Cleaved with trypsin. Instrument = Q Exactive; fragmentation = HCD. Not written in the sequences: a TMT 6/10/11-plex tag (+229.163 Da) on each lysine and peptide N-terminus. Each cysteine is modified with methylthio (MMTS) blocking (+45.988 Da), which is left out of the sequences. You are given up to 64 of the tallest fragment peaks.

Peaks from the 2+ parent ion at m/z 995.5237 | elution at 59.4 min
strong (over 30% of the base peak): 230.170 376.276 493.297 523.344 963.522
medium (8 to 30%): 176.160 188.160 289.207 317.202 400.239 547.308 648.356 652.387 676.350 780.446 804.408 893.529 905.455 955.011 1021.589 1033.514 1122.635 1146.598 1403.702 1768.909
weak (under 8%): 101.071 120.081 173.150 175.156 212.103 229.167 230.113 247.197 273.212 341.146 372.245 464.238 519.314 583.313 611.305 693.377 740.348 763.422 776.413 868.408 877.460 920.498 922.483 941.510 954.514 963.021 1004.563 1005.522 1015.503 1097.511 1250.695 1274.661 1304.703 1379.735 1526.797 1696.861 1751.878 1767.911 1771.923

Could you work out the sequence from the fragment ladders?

The 2+ precursor ion, m/z 995.5237, has neutral mass 1989.033 Da.

Reading from the C-terminal end, the y series starts at water plus a proton (19.018):
y1 376.276: +357.258 = K(+229.16)
y2 523.344: +147.068 = F
y3 652.387: +129.043 = E
y4 780.446: +128.059 = Q
y5 893.529: +113.083 = L/I
y6 1021.589: +128.060 = Q
y7 1122.635: +101.046 = T
y8 1250.695: +128.060 = Q
y9 1379.735: +129.040 = E
y10 1526.797: +147.062 = F
Interval from the last y ion to the full peptide (MH+): 463.24 = possibly M(+15.99) + S, after taking off the terminal +229.16

The b series is read from the N-terminus and starts from a proton (1.007):
b1 317.202: +316.195 = S with the terminal +229.16
b2 464.238: +147.036 = M(+15.99)
b3 611.305: +147.067 = F
b4 740.348: +129.043 = E
b5 868.408: +128.060 = Q
b7 1097.511: +229.103 = possibly Q + T

Answer: the peptide is SM(ox)FEQTQIQEFK, with calculated mass 1989.028 Da. Note that the steps do not separate L from I.

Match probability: 99%
Peak assignments: imm. Q 101.071, imm. F 120.081, intact tag 230.170, a1 289.207, b1 317.202, y1 376.276, b2-CH4SO 400.239, b2 464.238, y2 523.344, b3-CH4SO 547.308, a3 583.313, b3 611.305, y3 652.387, b4-CH4SO 676.350, b4 740.348, y4-NH3 763.422, y4 780.446, b5-CH4SO 804.408, b5 868.408, y5 893.529, b6-CH4SO 905.455, parent-CH4SO^2 963.522, y6-NH3 1004.563, y6 1021.589, b7-CH4SO 1033.514, b7 1097.511, y7 1122.635, b8-CH4SO 1146.598, y8 1250.695, b9-CH4SO 1274.661, y9 1379.735, b10-CH4SO 1403.702, y10 1526.797